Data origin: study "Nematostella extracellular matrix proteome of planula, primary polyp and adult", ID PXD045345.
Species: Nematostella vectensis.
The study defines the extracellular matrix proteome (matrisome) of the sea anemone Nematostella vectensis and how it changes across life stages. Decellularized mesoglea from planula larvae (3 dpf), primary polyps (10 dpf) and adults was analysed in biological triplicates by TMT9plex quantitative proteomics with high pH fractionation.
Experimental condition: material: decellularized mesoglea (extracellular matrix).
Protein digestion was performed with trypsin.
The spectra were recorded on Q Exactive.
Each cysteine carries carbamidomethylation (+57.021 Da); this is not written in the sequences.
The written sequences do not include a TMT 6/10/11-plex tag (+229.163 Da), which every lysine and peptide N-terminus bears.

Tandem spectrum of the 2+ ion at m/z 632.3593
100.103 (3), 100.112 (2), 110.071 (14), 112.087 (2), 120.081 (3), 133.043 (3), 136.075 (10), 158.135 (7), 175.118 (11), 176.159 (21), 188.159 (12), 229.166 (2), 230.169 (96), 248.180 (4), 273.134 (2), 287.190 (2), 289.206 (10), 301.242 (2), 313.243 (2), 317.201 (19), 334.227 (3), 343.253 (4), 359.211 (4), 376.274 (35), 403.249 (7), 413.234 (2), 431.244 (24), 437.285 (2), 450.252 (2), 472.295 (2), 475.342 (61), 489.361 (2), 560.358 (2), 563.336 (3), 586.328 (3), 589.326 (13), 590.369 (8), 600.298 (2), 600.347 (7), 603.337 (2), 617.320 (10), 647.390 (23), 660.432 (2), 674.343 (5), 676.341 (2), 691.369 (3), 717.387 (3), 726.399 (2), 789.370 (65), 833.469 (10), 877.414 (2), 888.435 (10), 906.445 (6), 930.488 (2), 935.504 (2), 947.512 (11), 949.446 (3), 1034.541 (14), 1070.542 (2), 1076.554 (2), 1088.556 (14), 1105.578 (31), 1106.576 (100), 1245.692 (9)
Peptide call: SNWGDVK
Est. probability: 99%
Calculated mass: 1262.7025 Da | Mass error: +1.2 ppm | Bond coverage: 6 of 6 | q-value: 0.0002 | Taxon: Nematostella vectensis | Order not fixed by the main ion series: none
What each peak is: 230.169 whole tag, 289.206 a1, 317.201 b1, 376.274 y1, 403.249 a2, 413.234 b2-H2O, 431.244 b2, 475.342 y2, 589.326 a3, 590.369 y3, 600.298 b3-NH3, 617.320 b3, 647.390 y4, 674.343 b4, 789.370 b5, 833.469 y5, 888.435 b6, 930.488 y6-NH3, 947.512 y6